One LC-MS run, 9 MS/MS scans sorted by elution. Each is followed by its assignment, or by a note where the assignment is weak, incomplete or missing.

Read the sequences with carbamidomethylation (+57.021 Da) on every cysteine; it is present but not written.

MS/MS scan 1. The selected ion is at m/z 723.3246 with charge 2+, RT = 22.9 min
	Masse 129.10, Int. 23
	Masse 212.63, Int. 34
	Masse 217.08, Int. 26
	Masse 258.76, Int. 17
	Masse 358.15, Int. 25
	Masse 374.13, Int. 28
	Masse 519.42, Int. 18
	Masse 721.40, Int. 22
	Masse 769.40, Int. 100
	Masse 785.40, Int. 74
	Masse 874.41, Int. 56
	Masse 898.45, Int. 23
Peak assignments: 769.40 (y7); 898.45 (y8 +E); 217.08 (b2 +SE); 374.13 (PM(+15.99)E internal)
Top candidate: SESPM(+15.99)EPAPTPMR
Probability correct: 85%
Formula: C59H96N16O22S2; Theoretical neutral mass: 1444.6327 Da

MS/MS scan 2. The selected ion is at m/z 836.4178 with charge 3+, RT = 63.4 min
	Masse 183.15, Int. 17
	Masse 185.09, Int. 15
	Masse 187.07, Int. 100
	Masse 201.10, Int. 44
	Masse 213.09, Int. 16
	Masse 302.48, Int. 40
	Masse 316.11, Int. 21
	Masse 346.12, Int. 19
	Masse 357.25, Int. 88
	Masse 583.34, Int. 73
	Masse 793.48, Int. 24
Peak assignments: 357.25 (y3 +PLK); 583.34 (y5 +PE); 793.48 (y7 +PI); 187.07 (b2 +AD); 316.11 (b3 +E); 346.12 (DET internal)
Top candidate: ADETPMGPTGRPYHGFPIPEPLK
Probability correct: 60%

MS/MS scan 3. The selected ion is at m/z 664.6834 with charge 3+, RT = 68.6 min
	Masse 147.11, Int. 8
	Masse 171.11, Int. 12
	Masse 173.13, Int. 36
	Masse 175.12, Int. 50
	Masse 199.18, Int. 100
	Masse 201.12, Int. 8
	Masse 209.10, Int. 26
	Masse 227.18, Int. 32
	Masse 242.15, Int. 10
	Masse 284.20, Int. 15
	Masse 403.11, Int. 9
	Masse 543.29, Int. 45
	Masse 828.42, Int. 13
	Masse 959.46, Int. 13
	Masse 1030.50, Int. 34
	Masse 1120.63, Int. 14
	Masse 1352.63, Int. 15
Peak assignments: 175.12 (y1 +R); 543.29 (y5); 828.42 (y8 +GID); 959.46 (y9 +M); 1030.50 (y10 +A); 1352.63 (y14); 227.18 (b2 +LL); 284.20 (b3 +G); 199.18 (a2); 171.11 (LG internal); 209.10 (AH internal); 242.15 (LGA internal)
Top candidate: LLGAATLGGAHAMGIDVGPDR
Probability correct: 90%
Formula: C85H142N26O27S; Theoretical neutral mass: 1991.0258 Da

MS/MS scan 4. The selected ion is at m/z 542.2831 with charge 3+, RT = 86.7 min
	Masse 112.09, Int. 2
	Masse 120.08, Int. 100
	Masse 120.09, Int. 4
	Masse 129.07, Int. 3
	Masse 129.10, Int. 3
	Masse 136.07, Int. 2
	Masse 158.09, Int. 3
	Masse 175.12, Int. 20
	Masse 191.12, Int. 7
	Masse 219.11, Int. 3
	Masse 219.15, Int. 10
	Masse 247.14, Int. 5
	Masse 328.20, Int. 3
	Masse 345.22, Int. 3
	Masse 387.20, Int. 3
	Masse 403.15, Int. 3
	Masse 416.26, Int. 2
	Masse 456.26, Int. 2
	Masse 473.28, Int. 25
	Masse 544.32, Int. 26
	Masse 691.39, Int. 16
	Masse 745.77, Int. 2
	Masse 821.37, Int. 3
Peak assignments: 175.12 (y1 +R); 345.22 (y3 +GL); 416.26 (y4 +A); 473.28 (y5 +G); 544.32 (y6 +A); 691.39 (y7 +F); 247.14 (b2 +VF); 821.37 (b8); 158.09 (y1-NH3); 328.20 (y3-NH3); 219.15 (a2); 129.07 (AG internal); 191.12 (FA-CO internal); 219.11 (FA internal); 403.15 (DSAE internal); 112.09 (immonium R-NH3); 120.08 (immonium F)
Top candidate: VFATDSAELFAGAGLR
Probability correct: 99%
Formula: C73H113N19O23; Theoretical neutral mass: 1623.8257 Da

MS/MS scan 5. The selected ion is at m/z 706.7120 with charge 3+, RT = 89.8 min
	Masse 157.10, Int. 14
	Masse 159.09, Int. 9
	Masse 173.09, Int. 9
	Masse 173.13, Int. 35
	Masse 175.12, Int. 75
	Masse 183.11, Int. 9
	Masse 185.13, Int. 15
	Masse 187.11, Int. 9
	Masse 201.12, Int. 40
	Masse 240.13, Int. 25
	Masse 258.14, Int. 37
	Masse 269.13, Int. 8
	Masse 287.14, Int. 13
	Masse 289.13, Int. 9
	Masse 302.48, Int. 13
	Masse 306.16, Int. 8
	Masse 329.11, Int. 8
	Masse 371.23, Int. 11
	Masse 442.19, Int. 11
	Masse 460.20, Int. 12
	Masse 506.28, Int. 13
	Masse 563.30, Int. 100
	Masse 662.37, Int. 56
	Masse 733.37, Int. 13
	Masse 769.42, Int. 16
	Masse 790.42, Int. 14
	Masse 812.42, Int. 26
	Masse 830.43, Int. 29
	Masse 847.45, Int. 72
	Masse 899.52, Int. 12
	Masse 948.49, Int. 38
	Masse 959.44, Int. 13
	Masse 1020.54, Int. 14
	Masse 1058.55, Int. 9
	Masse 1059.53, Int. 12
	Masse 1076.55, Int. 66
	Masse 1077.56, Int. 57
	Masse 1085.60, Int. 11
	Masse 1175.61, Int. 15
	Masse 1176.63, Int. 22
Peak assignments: 175.12 (y1 +R); 306.16 (y2 +M); 506.28 (y4 +TV); 563.30 (y5 +G); 662.37 (y6 +V); 790.42 (y7 +Q); 847.45 (y8 +G); 948.49 (y9 +T); 1076.55 (y11 +GA); 1175.61 (y12 +V); 201.12 (b2 +IS); 460.20 (b5 +DSG); 830.43 (b9); 289.13 (y2-NH3); 1058.55 (y11-H2O); 1059.53 (y11-NH3); 183.11 (b2-H2O); 442.19 (b5-H2O); 812.42 (b9-H2O); 173.13 (a2); 157.10 (VG internal); 173.09 (AT internal); 185.13 (AI internal); 187.11 (SV internal); 240.13 (SGL-H2O internal); 258.14 (SGL internal); 269.13 (TGQ-H2O internal); 287.14 (TGQ internal); 371.23 (LSVA internal)
Top candidate: ISDSGLSVAIVGATGQVGTVMR
Probability correct: 99%
Formula: C89H156N26O31S; Theoretical neutral mass: 2117.1151 Da

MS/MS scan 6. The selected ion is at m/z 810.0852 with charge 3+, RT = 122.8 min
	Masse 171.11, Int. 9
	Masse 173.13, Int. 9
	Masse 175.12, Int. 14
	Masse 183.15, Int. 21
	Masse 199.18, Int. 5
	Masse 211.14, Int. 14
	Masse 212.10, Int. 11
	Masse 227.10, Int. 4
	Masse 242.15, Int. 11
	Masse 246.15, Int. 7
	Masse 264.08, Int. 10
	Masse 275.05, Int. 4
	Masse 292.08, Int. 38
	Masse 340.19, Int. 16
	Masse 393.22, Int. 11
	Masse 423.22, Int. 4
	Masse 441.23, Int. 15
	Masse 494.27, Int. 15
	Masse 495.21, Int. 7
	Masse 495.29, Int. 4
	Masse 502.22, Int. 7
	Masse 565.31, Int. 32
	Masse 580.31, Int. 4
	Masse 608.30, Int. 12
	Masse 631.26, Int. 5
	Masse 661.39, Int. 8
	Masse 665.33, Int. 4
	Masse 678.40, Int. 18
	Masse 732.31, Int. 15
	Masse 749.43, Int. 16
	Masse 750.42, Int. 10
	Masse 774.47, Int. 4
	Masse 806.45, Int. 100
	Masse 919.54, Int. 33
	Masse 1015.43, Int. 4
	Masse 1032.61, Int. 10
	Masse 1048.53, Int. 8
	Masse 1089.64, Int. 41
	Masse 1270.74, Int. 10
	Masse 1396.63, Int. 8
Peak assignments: 175.12 (y1 +R); 246.15 (y2 +A); 393.22 (y3 +F); 494.27 (y4 +T); 565.31 (y5 +A); 678.40 (y6 +L); 749.43 (y7 +A); 806.45 (y8 +G); 919.54 (y9 +I); 1089.64 (y11 +GL); 292.08 (b2 +MC); 502.22 (b4 +PI); 631.26 (b5 +E); 732.31 (b6 +T); 1015.43 (b9 +PEG); 1396.63 (b13); 264.08 (a2); 171.11 (IG internal); 183.15 (PI-CO internal); 211.14 (PI internal); 212.10 (PN internal); 227.10 (PE internal); 340.19 (PIE internal); 441.23 (PIET internal); 608.30 (PEGPNI internal)
Top candidate: MCPIETPEGPNIGLIGALATFAR
Probability correct: 99%
Formula: C107H174N28O32S2; Theoretical neutral mass: 2427.2290 Da
Further peaks fit a co-eluting peptide: GALFDTPVVFLPQSAILGTGTVVK [z=3] - 242.15 (b3); 661.39 (y7); 774.47 (y8); 1270.74 (y13)

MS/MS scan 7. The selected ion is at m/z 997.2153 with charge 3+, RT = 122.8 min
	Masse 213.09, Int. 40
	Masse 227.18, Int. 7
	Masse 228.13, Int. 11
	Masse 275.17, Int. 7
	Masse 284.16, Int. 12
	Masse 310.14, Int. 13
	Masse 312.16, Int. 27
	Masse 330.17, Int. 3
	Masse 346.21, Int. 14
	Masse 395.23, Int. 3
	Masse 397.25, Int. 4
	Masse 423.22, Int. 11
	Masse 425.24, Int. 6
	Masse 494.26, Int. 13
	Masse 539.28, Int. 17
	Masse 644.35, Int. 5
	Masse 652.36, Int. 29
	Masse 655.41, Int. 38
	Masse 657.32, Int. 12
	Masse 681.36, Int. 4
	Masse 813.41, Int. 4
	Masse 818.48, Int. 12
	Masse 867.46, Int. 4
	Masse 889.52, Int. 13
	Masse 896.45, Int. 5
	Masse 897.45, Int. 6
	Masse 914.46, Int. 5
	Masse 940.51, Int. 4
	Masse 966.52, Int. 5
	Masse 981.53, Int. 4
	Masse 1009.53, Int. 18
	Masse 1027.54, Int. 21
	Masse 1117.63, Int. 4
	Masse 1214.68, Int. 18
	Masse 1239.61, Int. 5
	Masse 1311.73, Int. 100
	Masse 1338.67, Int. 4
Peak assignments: 275.17 (y3 +AGK); 346.21 (y4 +A); 655.41 (y7 +PLV); 818.48 (y8 +Y); 889.52 (y9 +A); 1117.63 (y11 +DI); 1214.68 (y12 +P); 1311.73 (y13 +P); 227.18 (b2 +IL); 813.41 (b8); 914.46 (b9 +T); 1027.54 (b10 +L); 1239.61 (b12 +PD); 425.24 (b4-NH3); 681.36 (b7-NH3); 896.45 (b9-H2O); 1009.53 (b10-H2O); 213.09 (PD internal); 228.13 (LN internal); 310.14 (PPD internal); 312.16 (PDV internal); 330.17 (DTL internal); 423.22 (LPPD internal); 494.26 (PPDIA internal); 539.28 (PDVLN internal); 652.36 (PDVLNL internal); 657.32 (PPDIAY internal)
Top candidate: ILSQANADTLPDVLNLPPDIAYPLVAAGK
Probability correct: 99%
Formula: C136H221N33O42; Theoretical neutral mass: 2988.6172 Da

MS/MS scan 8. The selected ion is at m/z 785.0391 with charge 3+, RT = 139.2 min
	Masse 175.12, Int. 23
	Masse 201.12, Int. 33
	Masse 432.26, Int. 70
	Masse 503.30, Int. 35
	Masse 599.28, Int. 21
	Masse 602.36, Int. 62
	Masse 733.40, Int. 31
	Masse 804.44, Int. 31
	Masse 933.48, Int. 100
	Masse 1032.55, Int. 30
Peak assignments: 175.12 (y1 +R); 432.26 (y4 +SIG); 503.30 (y5 +A); 602.36 (y6 +V); 733.40 (y7 +M); 804.44 (y8 +A); 933.48 (y9 +E); 1032.55 (y10 +V); 201.12 (a2)
Top candidate: DIGM(+15.99)ETPFEGDLVEAMVASIGR
Probability correct: 90%
Formula: C100H161N25O36S2; Theoretical neutral mass: 2352.0977 Da

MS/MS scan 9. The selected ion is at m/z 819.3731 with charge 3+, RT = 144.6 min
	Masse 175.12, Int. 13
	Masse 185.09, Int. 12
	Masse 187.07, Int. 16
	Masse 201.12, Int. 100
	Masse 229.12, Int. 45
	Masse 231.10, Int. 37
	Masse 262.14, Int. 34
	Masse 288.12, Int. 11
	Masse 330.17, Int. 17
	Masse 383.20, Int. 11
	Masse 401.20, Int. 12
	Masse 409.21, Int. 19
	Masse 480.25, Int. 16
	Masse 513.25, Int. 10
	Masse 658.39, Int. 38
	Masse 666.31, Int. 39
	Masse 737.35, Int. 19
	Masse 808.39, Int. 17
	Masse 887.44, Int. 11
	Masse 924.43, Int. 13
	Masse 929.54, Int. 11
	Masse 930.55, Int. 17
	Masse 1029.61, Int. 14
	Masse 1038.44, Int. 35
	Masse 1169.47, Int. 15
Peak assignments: 262.14 (y2 +DK); 409.21 (y3 +F); 480.25 (y4 +A); 666.31 (y6 +GE); 737.35 (y7 +A); 808.39 (y8 +A); 1038.44 (y10 +DD); 1169.47 (y11 +M); 229.12 (b2 +DL); 330.17 (b3 +T); 887.44 (b8); 201.12 (a2); 187.07 (GE internal); 231.10 (ET internal); 288.12 (GET internal); 401.20 (LGET internal)
Top candidate: DLTTDVELLGETMDDAAGEAFDK
Probability correct: 99%
Formula: C103H162N24O43S; Theoretical neutral mass: 2455.0948 Da

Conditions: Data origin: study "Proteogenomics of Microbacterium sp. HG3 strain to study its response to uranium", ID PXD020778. The sample under study is from Microbacterium sp. The sample: strain: HG3. Proteins were subjected to digestion with trypsin. Data acquired on Q Exactive HF.